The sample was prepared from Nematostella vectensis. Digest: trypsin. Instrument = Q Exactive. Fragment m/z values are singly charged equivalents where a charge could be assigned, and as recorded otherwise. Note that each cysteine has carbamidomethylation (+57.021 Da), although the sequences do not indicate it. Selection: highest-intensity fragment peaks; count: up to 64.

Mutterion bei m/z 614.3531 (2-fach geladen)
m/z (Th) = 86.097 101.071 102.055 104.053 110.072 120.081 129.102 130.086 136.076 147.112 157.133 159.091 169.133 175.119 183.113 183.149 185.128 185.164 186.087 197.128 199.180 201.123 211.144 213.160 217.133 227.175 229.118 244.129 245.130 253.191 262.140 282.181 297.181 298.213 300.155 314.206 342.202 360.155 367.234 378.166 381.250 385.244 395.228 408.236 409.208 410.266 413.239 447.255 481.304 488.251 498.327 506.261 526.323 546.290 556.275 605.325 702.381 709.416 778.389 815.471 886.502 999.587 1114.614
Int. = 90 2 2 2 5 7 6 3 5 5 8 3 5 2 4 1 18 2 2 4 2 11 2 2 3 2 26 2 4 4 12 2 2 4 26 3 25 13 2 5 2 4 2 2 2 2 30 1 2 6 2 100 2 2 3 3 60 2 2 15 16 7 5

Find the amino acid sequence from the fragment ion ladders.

The precursor at m/z 614.3531, charge 2+, has a neutral mass of 1226.692 Da.

The y series is read from the C-terminus and starts from water plus a proton (19.018):
y1 147.112: +128.094 = K
y2 262.140: +115.028 = D
y3 409.208: +147.068 = F
y4 506.261: +97.053 = P
y5 605.325: +99.064 = V
y6 702.381: +97.056 = P
y7 815.471: +113.090 = L/I
y8 886.502: +71.031 = A
y9 999.587: +113.085 = L/I
y10 1114.614: +115.027 = D
Intact peptide (MH+) less the final y ion: 113.08 = L/I

The b series goes from the N-terminus, and its starting value is a proton (1.007):
b2 229.118: +228.111 = a gap, perhaps D + L/I, or E + V, or M + P
b3 342.202: +113.084 = L/I
b4 413.239: +71.037 = A
b5 526.323: +113.084 = L/I

matched_peptide = IDIALPVPFDK; calculated_mass = 1226.691 Da. Caveat: nothing in these steps tells L from I.

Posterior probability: 99%
Fragment ions: [(86.10, "L/I immonium"), (120.08, "F immonium"), (129.10, "y1-H2O"), (130.09, "y1-NH3"), (147.11, "y1"), (157.13, "int IA-CO"), (169.13, "int PV-CO"), (183.15, "int LP-CO"), (185.13, "int IA"), (197.13, "int PV"), (201.12, "a2"), (211.14, "int LP"), (217.13, "int PF-CO"), (229.12, "b2"), (244.13, "y2-H2O"), (245.13, "int PF"), (262.14, "y2"), (282.18, "int ALP"), (298.21, "int IAL"), (300.16, "int DIA"), (314.21, "a3"), (342.20, "b3"), (360.16, "int PFD"), (381.25, "int ALPV"), (385.24, "a4"), (395.23, "b4-H2O"), (408.24, "y7^2+"), (409.21, "y3"), (413.24, "b4"), (488.25, "y4-H2O"), (498.33, "a5"), (506.26, "y4"), (526.32, "b5"), (556.28, "int PVPFD"), (605.33, "y5"), (702.38, "y6"), (815.47, "y7"), (886.50, "y8"), (999.59, "y9"), (1114.61, "y10")]